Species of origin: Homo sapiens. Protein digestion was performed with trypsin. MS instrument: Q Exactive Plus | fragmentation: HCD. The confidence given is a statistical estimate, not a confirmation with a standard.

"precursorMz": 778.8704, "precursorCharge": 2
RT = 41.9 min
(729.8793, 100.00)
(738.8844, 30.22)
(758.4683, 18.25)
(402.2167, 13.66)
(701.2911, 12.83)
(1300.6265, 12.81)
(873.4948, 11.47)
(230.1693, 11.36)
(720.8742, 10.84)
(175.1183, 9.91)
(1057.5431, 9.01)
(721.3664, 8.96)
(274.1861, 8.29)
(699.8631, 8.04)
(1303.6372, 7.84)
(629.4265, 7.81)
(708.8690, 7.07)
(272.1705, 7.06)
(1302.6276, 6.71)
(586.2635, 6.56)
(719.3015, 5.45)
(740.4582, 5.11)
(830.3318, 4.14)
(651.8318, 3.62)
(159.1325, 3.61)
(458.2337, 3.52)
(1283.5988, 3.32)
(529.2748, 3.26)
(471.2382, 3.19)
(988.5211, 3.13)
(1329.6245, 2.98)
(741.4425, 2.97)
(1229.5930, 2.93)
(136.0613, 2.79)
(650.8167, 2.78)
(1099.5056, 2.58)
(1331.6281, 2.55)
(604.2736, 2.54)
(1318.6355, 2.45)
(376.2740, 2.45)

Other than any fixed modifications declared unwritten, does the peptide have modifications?
Yes, as follows: a TMT 6/10/11-plex tag on the N-terminus, phosphorylation on S3 and a TMT 6/10/11-plex tag on K7.

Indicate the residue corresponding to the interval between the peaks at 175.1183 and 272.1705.
Subtraction gives 97.0522, which matches the residue mass of proline (P) (97.0528).

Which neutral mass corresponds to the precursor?
1555.726 Da, which is the difference m/z − 1.00728 multiplied by 2.

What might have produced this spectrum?
[TMT6plex]-GDS[Phospho]DDEK[TMT6plex]PR, 99%

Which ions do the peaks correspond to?
729.8793 [precursor-H3PO4²⁺]; 758.4683 [y4]; 402.2167 [b2]; 701.2911 [b5-H3PO4]; 873.4948 [y5]; 230.1693 [cleaved tag]; 175.1183 [y1]; 1057.5431 [y7-H3PO4]; 629.4265 [y3]; 272.1705 [y2]; 586.2635 [b4-H3PO4]; 740.4582 [y4-H2O]; 830.3318 [b6-H3PO4]; 529.2748 [y7-H3PO4²⁺]; 471.2382 [b3-H3PO4]; 988.5211 [y6]; 741.4425 [y4-NH3]

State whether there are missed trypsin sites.
No site was missed.